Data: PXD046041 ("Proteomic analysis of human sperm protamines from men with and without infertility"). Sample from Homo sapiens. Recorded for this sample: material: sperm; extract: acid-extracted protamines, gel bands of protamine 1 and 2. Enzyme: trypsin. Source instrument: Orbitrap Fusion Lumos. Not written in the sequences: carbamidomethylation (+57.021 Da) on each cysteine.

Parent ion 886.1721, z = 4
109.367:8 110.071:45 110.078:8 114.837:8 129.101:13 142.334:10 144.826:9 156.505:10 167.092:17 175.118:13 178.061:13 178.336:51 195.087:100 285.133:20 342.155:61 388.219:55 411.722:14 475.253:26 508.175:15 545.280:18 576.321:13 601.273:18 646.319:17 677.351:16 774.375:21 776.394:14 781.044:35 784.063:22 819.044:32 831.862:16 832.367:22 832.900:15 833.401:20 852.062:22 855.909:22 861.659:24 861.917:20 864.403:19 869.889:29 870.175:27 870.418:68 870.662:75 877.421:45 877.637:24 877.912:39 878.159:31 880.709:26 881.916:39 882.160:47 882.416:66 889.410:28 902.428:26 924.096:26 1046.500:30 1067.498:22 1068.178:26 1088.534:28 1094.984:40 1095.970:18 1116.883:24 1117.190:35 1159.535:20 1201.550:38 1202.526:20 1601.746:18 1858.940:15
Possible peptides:
  GHFHM(ox)IVIHHKGGQAHHGTQNPSQDQGNSPSGK, 0.90
Modified residues: oxidation on M5
Elemental formula: C149H225N53O47S
Theoretical neutral mass: 3540.6566 Da
Backbone bonds with an ion: 13 of 32
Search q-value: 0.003
Protein: Semenogelin-2 (SEMG2, Q02383)
Position in protein: 121-153
Organism: Homo sapiens
Measured neutral mass: 3540.659 Da
Labelled peaks:
  110.071 imm H
  129.101 y1-H2O
  167.092 a2
  195.087 b2
  342.155 b3
  388.219 y4
  475.253 y5
  601.273 y12++
  646.319 y7
  677.351 b11++
  774.375 y8
  781.044 b21+++
  864.403 y25+++
  869.889 y17++
  870.175 parent-CH4SO++++
  870.418 parent-CH4SO++++ isotope
  870.662 parent-CH4SO++++ 2nd isotope
  881.916 parent-NH3++++
  882.160 parent-NH3++++ isotope
  882.416 parent-NH3++++ 2nd isotope
  889.410 y9
  1067.498 y30+++
  1088.534 b9
  1094.984 y22++
  1201.550 y12
  1601.746 y16